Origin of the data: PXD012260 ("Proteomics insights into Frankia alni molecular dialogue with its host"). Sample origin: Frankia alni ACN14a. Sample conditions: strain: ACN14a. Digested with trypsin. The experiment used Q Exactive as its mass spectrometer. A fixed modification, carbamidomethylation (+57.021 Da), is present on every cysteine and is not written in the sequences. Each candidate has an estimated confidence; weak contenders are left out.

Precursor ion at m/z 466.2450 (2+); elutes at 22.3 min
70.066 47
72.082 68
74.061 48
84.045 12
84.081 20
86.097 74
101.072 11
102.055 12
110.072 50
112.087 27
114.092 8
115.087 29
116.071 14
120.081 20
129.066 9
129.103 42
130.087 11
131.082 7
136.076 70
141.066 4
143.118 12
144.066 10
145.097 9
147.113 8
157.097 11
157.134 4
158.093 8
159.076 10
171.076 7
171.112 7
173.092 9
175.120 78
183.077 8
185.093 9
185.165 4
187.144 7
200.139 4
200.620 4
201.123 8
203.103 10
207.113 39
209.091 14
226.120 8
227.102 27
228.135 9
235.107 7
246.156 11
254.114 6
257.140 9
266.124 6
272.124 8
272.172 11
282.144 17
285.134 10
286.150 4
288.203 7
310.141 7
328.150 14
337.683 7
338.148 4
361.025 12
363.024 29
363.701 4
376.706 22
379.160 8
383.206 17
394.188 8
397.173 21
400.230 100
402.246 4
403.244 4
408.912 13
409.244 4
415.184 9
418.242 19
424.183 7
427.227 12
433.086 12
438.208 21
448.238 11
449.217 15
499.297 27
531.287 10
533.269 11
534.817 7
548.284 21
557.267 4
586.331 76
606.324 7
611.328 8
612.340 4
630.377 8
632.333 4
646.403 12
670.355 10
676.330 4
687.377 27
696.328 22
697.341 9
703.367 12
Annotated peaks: {"175.12": "y1 +R", "400.23": "y3 +PQ", "499.30": "y4 +V", "586.33": "y5 +S", "687.38": "y6 +T", "144.07": "b1 +(ac)-T", "158.09": "y1-NH3", "286.15": "y2-NH3", "383.21": "y3-NH3", "670.36": "y6-NH3", "227.10": "b2-H2O", "328.15": "b3-H2O", "415.18": "b4-H2O", "116.07": "a1", "70.07": "imm(P)", "72.08": "imm(V)", "74.06": "imm(T)", "84.05": "imm(Q-NH3)", "101.07": "imm(Q)", "112.09": "imm(R-NH3)"}
Top candidate: (ac)-TTTSVPQR (99%)
Calculated monoisotopic mass: 930.4771 Da
Explained intensity: 38%
Bonds covered: 6 of 7
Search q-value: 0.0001
Source protein: Transcriptional accessory protein (FRAAL0492, Q0RTD4)
Species: Frankia alni